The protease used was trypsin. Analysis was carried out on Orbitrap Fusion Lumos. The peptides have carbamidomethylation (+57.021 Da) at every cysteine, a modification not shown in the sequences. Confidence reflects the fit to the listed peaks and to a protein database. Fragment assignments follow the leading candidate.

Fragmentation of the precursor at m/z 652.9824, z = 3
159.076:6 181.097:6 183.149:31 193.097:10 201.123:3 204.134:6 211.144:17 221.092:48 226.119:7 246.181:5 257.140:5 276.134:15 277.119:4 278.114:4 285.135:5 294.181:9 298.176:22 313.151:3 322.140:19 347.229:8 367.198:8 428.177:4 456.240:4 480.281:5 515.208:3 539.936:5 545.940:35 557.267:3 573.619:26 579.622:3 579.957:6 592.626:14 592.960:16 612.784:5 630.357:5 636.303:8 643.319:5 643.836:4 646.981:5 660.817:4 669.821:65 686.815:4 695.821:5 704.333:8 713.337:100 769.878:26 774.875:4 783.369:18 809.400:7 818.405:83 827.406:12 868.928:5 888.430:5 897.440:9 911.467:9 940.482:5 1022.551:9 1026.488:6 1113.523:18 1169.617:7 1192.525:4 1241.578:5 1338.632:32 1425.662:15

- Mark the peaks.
  159.076 is int. GT, 183.149 is int. PI-CO, 193.097 is a2, 201.123 is int. IS, 211.144 is int. PI, 221.092 is b2, 226.119 is int. PQ, 246.181 is y2, 298.176 is int. PIS, 313.151 is int. SPQ, 322.140 is b3, 347.229 is y3, 428.177 is int. PQSD, 456.240 is y7^2+, 545.940 is y14^3+, 557.267 is y9^2+, 579.622 is y15^3+, 579.957 is y15^3+ isotope, 612.784 is y10-NH3^2+, 636.303 is y5, 646.981 is parent-H2O^3+, 660.817 is y11-H2O^2+, 669.821 is y11^2+, 704.333 is y12-H2O^2+, 713.337 is y12^2+, 769.878 is y13^2+, 783.369 is y6, 809.400 is y14-H2O^2+, 818.405 is y14^2+, 868.928 is y15^2+, 888.430 is y16-H2O^2+, 897.440 is y16^2+, 911.467 is y7, 1026.488 is y8, 1113.523 is y9, 1241.578 is y10, 1338.632 is y11, 1425.662 is y12

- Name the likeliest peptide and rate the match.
  - YGTPISPQSDKFCETVK: high
Further peaks fit a co-eluting peptide: HFDSQVIIYGK (2+), giving 204.134 is y2, 285.135 is b2, 367.198 is y3, 480.281 is y4, 827.406 is b7, 940.482 is b8, 1022.551 is y9, 1169.617 is y10